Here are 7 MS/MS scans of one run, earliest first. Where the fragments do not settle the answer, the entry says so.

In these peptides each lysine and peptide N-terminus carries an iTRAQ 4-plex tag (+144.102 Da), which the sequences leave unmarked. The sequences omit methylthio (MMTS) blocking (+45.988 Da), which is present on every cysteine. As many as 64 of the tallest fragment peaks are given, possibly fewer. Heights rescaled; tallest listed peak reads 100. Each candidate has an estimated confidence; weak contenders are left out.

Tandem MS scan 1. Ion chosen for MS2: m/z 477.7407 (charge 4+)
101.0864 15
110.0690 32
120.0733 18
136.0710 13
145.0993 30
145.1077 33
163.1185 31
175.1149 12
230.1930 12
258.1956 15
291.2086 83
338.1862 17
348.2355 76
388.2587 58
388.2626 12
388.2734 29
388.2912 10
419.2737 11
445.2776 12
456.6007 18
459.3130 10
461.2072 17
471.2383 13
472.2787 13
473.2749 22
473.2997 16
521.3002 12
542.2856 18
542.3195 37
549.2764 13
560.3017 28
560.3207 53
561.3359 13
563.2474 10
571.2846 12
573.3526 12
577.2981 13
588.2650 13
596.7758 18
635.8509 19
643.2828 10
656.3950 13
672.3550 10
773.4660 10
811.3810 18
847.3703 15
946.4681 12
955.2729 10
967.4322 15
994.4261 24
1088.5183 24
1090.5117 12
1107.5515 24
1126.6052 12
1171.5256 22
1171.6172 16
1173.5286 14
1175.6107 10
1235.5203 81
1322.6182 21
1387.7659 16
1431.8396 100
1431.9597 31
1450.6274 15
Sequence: SNDDRDFPTEQAPK (prob. 65%)
Assigned peaks: cleaved tag at 145.1077; b7 at 994.4261; b9++ at 596.7758; b3 at 461.2072; b6 at 847.3703; b9-NH3++ at 588.2650; y2 at 388.2626; y3 at 459.3130

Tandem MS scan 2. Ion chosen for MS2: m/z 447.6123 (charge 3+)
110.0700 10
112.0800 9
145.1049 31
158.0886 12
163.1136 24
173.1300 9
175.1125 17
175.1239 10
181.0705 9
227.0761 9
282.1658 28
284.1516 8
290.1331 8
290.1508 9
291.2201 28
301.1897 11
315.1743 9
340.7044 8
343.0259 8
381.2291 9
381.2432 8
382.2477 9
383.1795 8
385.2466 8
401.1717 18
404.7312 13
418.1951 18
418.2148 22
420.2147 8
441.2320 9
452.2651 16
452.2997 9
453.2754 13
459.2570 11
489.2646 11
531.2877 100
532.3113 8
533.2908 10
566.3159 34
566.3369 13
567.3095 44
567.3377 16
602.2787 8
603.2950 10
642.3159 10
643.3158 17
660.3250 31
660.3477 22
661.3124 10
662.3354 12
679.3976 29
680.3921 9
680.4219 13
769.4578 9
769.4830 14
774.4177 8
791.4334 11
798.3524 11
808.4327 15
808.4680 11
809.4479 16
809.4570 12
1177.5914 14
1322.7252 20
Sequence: no peptide assigned

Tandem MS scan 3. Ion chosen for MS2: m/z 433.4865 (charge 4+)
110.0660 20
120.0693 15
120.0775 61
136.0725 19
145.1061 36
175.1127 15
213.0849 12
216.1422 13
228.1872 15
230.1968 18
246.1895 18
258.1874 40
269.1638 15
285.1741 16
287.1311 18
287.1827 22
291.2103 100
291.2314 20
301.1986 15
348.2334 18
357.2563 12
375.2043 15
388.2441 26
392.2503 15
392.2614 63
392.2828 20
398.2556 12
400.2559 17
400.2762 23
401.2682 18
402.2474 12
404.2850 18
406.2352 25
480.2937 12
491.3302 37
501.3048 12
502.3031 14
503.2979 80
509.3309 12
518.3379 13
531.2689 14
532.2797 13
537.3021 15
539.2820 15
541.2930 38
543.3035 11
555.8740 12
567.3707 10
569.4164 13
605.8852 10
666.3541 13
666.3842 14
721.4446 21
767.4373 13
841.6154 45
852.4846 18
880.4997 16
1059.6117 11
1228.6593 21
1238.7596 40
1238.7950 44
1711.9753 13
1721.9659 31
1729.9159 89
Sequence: AAIHETISNFPDK (prob. 85%)
Assigned peaks: y1 at 291.2103; y3 at 503.2979; b9++ at 541.2930; y2 at 406.2352; b2 at 287.1827; b10 at 1228.6593; b7 at 880.4997; b4++ at 269.1638; b6-H2O++ at 375.2043; b9-H2O++ at 532.2797; b1 at 216.1422

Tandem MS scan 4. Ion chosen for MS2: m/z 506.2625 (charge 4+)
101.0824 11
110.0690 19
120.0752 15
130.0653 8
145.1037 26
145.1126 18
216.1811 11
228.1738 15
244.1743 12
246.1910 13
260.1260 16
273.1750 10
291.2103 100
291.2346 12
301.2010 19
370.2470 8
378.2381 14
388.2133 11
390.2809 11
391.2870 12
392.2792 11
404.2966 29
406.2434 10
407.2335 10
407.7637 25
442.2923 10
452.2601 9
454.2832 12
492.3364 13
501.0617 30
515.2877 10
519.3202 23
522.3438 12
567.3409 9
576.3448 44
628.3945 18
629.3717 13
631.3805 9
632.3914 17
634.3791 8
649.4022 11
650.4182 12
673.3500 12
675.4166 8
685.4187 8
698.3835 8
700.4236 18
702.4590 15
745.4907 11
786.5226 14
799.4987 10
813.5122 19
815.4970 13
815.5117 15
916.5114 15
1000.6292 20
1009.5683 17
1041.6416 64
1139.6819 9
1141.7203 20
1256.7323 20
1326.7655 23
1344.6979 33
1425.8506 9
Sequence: unassigned

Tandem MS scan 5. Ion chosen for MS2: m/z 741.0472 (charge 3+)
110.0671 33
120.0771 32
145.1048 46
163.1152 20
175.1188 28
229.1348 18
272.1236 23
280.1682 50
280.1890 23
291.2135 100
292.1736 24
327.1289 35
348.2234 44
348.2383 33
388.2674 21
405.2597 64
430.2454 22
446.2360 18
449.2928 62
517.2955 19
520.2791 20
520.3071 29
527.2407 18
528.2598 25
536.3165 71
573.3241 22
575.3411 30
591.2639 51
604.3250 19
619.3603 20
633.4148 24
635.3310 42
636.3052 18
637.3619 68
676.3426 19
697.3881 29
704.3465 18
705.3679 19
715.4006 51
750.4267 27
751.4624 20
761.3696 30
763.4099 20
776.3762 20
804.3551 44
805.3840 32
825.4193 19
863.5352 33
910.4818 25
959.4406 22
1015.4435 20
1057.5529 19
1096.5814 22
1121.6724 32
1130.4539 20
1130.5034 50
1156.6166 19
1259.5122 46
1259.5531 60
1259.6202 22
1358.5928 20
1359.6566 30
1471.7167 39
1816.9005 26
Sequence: unknown

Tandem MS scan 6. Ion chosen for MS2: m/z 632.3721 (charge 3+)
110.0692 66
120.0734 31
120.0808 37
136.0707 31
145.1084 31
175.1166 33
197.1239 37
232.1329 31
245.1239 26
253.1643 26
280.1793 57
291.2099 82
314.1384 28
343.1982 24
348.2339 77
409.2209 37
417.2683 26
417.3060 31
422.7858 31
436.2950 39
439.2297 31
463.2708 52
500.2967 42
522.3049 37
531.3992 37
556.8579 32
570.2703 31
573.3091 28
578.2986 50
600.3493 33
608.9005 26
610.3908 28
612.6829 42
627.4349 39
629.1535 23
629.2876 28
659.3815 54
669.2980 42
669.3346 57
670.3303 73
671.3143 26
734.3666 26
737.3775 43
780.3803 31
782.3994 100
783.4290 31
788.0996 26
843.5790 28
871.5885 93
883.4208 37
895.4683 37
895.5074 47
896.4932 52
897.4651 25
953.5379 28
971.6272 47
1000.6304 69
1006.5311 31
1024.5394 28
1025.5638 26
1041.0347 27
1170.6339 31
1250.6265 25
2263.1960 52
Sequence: not identified

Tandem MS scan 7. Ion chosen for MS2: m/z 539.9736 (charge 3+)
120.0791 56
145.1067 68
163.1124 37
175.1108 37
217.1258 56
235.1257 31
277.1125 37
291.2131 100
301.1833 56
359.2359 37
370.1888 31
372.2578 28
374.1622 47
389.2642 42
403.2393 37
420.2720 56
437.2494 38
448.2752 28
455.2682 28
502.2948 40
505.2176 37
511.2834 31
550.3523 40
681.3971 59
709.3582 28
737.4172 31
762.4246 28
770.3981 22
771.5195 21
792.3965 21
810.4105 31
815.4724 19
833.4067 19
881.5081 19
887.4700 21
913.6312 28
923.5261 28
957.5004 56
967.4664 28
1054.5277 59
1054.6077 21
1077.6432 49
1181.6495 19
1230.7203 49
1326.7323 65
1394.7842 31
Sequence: FKPFEMIYVR (prob. 60%)
Assigned peaks: cleaved tag at 145.1067; y9 at 1326.7323; y8 at 1054.5277; immonium F at 120.0791; y7 at 957.5004; y3 at 437.2494; y6 at 810.4105; y6-H2O at 792.3965; b7 at 1181.6495

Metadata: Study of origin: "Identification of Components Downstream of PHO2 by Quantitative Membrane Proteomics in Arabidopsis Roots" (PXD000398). Species of origin: Arabidopsis thaliana. The study searched for proteins downstream of the ubiquitin-conjugating enzyme PHO2 in Arabidopsis roots. It used iTRAQ-labelled quantitative membrane proteomics, comparing wild type and the pho2 mutant under two phosphate growth conditions, with SCX-fractionated replicate sets. Root membrane proteins were digested with trypsin, labelled with iTRAQ 4-plex and fractionated by SCX. LC-MS/MS ran on a Waters Q-TOF Premier (replicate 1) or an AB SCIEX TripleTOF 5600 (replicates 2 and 3). Sample conditions: material: root; fraction: SCX fraction 48. The protein sample was treated with trypsin for digestion. Acquired on TripleTOF 5600.